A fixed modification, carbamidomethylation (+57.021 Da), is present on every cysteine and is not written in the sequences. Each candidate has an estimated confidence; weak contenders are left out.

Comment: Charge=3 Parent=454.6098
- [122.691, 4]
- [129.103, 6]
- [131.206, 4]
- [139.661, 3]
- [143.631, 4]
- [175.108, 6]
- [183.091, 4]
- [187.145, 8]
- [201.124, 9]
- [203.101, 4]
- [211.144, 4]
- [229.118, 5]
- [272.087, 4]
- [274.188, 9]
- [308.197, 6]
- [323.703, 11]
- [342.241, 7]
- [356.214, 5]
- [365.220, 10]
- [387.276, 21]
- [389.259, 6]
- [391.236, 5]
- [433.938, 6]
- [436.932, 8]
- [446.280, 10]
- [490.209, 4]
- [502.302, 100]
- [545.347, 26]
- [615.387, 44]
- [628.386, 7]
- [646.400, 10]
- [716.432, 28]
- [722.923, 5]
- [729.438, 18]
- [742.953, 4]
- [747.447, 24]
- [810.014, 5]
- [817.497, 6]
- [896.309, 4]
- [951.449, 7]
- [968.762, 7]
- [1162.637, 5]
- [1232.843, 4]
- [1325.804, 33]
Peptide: KLFGVTTLDLVR
How sure: near certain
Modified residues: none
Formula: C63H108N16O17
Monoisotopic mass: 1360.8078 Da
Mass error: -0.2 ppm
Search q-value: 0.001
Peak identities: 274.19 y2, 387.28 y3, 502.30 y4, 615.39 y5, 308.20 y5²⁺, 716.43 y6, 817.50 y7, 389.26 b3, 446.28 b4, 545.35 b5, 646.40 b6, 323.70 b6²⁺, 747.45 b7, 628.39 b6-H2O, 729.44 b7-H2O, 365.22 b7-H2O²⁺, 201.12 internal VT, 229.12 internal LD

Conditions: Source species: Diplonema papillatum. The sample: strain: ATCC 50162; material: cells; medium: ocean salt medium with 1% horse serum and 0.04% yeast extract; time: late exponential phase. For digestion, trypsin was used. Mass spectrometer: LTQ Orbitrap Elite. Multiply charged fragments may be listed at their singly charged m/z, since the data were charge-deconvoluted.